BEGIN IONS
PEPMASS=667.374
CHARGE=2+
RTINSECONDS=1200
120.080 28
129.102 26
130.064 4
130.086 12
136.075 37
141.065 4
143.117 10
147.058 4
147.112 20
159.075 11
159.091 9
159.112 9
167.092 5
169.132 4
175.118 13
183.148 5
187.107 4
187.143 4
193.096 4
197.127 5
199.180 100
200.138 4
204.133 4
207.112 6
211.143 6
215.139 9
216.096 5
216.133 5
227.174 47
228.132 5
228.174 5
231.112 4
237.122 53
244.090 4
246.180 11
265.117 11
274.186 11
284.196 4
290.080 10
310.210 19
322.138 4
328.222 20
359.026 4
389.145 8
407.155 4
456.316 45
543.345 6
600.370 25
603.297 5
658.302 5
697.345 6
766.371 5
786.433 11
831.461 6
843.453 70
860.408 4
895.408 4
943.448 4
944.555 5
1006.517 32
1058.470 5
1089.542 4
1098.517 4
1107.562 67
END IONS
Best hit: LITYGE[+57.0215]GSPLVK, 90%
Mods: carbamidomethylation on E6
Elemental formula: C61H100N14O19
Share of listed intensity explained: 75%
Backbone bonds with an ion: 9 of 11
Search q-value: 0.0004
Peak identities: a2 = 199.180, y8 = 843.453, y10 = 1107.562, TY-CO internal = 237.122, b2 = 227.174, y4 = 456.316, immonium Y = 136.075, y9 = 1006.517, y1-H2O = 129.102, y6 = 600.370, y1 = 147.112, b3 = 328.222, b3-H2O = 310.210, y1-NH3 = 130.086, y7 = 786.433, y2 = 246.180, TY internal = 265.117, IT internal = 215.139, YGE[+57.0215]-H2O internal = 389.145, y5 = 543.345, PL internal = 211.143, IT-H2O internal = 197.127, PL-CO internal = 183.148, GE[+57.0215]-CO internal = 216.096, YGE[+57.0215] internal = 407.155, GE[+57.0215] internal = 244.090, IT-CO internal = 187.143, b8-H2O = 860.408, y10-H2O = 1089.542, TYG internal = 322.138

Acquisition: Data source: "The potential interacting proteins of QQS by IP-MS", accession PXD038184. Derived from Arabidopsis thaliana. Sample details: material: anthers; time: flower stage 12-15; extract: immunoprecipitate. Protease for the digest: trypsin. Instrument and fragmentation method: LTQ, HCD.